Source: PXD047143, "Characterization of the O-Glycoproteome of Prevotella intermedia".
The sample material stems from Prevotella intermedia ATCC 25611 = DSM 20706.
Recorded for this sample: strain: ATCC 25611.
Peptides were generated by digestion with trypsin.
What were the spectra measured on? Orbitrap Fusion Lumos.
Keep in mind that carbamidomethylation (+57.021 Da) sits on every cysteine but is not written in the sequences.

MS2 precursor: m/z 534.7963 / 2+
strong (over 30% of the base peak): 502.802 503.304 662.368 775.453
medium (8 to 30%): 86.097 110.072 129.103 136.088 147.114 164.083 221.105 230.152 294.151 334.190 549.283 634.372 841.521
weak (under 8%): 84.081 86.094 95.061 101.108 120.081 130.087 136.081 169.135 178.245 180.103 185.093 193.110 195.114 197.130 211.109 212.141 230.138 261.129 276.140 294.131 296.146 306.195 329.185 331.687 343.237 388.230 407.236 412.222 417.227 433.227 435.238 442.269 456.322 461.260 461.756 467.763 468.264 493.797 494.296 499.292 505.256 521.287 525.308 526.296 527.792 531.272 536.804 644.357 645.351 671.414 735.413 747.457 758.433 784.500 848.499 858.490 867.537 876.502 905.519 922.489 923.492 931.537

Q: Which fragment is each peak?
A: 84.08: imm K-NH3 | 86.10: imm L/I | 101.11: imm K | 110.07: imm H | 129.10: y1-H2O | 130.09: y1-NH3 | 136.09: a1 | 147.11: y1 | 164.08: b1 | 193.11: a2 | 221.11: b2 | 230.15: y2-CH4SO | 261.13: int(LM[Oxidation]) | 276.14: y2-H2O | 294.15: y2 | 306.20: a3 | 329.19: int(ITN) | 331.69: b6(2+) | 334.19: b3 | 343.24: y3-CH4SO | 388.23: b7(2+) | 407.24: y3 | 417.23: b4-H2O | 435.24: b4 | 442.27: int(ITNL) | 456.32: y4-CH4SO | 502.80: parent-CH4SO(2+) | 503.30: parent-CH4SO(2+) 13C | 521.29: a5 | 531.27: b5-H2O | 549.28: b5 | 634.37: a6 | 644.36: b6-H2O | 662.37: b6 | 671.41: y6-CH4SO | 735.41: y6 | 747.46: a7 | 758.43: b7-NH3 | 775.45: b7 | 784.50: y7-CH4SO | 841.52: y8-CH4SO | 848.50: y7 | 858.49: b8-CH4SO | 905.52: y8 | 922.49: b8 | 923.49: b8 13C

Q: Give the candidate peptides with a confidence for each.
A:
- [Delta:H(2)C(2)]-HGITNLLM[Oxidation]K 90%

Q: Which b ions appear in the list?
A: b1, b2, b3, b4, b5, b6, b7 and b8.

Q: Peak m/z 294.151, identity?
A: Ion y2 is the peak at m/z 294.151: the last 2 residues (MK), charge 1+.